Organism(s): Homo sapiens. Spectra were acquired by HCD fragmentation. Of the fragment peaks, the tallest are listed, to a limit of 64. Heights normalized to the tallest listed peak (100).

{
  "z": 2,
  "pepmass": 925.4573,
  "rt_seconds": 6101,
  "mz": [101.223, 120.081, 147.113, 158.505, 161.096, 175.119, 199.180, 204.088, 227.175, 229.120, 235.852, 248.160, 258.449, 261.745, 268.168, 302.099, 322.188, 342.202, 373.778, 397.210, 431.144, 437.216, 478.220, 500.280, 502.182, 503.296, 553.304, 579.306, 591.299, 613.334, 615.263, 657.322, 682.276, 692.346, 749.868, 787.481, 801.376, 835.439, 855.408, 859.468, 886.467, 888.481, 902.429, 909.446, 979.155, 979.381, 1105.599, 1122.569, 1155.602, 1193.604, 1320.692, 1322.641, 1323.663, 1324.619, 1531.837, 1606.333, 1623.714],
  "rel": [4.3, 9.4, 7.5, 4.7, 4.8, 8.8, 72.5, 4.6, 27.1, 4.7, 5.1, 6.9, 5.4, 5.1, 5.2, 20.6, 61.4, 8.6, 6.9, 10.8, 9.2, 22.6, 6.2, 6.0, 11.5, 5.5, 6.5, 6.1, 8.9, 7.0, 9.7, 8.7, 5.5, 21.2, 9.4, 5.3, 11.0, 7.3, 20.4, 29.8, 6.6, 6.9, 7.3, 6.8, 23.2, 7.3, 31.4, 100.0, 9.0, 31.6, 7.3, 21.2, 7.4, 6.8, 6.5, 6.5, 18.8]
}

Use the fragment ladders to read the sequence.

Neutral mass 1848.900 Da (precursor m/z 925.4573, 2+).

Reading the y ions from the C-terminus, with water plus a proton (19.018) as the start:
y1 147.113: +128.095 = K
y2 248.160: +101.047 = T
y4 478.220: +230.060 = tentatively D + D
y5 591.299: +113.079 = L/I
y6 692.346: +101.047 = T
y7 855.408: +163.062 = Y
y? 1122.569: +267.161 = an unread stretch
y? 1193.604: +71.035 = A
y? 1322.641: +129.037 = E
Intact peptide (MH+) less the final y ion: 527.27 = an unread stretch

b-ion ladder, read starting at the N-terminus, from a single proton (1.007):
b2 227.175: +226.168 = tentatively L/I + L/I
b3 342.202: +115.027 = D

Across the two ladders, b 342.202 to the complement of y 1322.641: 186.07 = perhaps W, or A + D, or E + G (order unknown)

That gives [226.168]D[186.07]EA[267.161]YTL[230.060]TK; these steps do not settle the rest. L = Leu or Ile.

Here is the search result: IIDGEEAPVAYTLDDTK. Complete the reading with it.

II accounts for the 226.168 gap (calc. 226.168).
GE accounts for the 186.07 gap (calc. 186.064).
PVA accounts for the 267.161 gap (calc. 267.158).
DD accounts for the 230.060 gap (calc. 230.054).
Total: 1848.899 Da calculated, 1848.900 Da from the precursor.

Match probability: 99%
What each peak is: y10 at 1122.569, a2 at 199.180, y11 at 1193.604, b2 at 227.175, y6 at 692.346, y12 at 1322.641, internal DGE at 302.099, y7 at 855.408, internal EAPV at 397.210, internal DGEE at 431.144, y5 at 591.299, b3 at 342.202, y1 at 147.113, y2 at 248.160, y4 at 478.220, internal APV at 268.168, internal ID at 229.120